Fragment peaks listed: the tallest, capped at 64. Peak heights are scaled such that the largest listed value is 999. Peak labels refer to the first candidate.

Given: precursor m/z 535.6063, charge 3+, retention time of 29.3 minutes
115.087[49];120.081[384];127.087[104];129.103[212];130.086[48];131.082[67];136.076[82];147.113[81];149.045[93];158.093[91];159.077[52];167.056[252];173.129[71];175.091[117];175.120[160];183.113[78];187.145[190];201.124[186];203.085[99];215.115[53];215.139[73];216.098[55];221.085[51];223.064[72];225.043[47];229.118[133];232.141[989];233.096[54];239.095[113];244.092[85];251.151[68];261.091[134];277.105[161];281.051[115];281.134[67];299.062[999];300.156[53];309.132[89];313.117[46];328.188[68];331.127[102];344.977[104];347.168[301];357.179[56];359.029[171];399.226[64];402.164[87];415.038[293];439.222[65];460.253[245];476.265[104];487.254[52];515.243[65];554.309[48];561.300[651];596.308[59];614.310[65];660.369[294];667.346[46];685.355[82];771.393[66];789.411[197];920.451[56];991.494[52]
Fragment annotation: 175.120 -> y1 +R, 232.141 -> y2 +G, 347.168 -> y3 +D, 460.253 -> y4 +L, 561.300 -> y5 +T, 660.369 -> y6 +V, 789.411 -> y7 +E, 920.451 -> y8 +M, 991.494 -> y9 +A, 159.077 -> b2 +AS, 402.164 -> b4 +QD, 515.243 -> b5 +L, 614.310 -> b6 +V, 685.355 -> b7 +A, 158.093 -> y1-NH3, 215.115 -> y2-NH3, 596.308 -> b6-H2O, 667.346 -> b7-H2O, 131.082 -> a2, 487.254 -> a5, 313.117 -> int SQD-H2O, 328.188 -> int DLV, 331.127 -> int SQD, 357.179 -> int QDL, 399.226 -> int DLVA
Sequence: ASQDLVAMEVTLDGR
Conf.: very strong, 99%
Also possible: nothing close
Calculated mass: 1603.7876 Da; Error: +5.9 ppm; Cleavages seen: 12 of 14; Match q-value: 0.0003; From protein: Uncharacterized protein (NITMOv2_4476, A0A0K2GIT2); Location: 146-160; Neutral mass: 1603.797 Da; Order not shown by the fragments: A1-S2, Q3-D4

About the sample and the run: The sample was prepared from Nitrospira moscoviensis. Conditions of this sample: strain: M-1; genome: NZ_CP011801.1; material: cells; medium: NOB mineral salts medium with nitrite; setting: membrane bioreactor, steady state; extract: membrane protein fraction (DDM solubilised). For digestion, trypsin was used. The instrument was Q Exactive.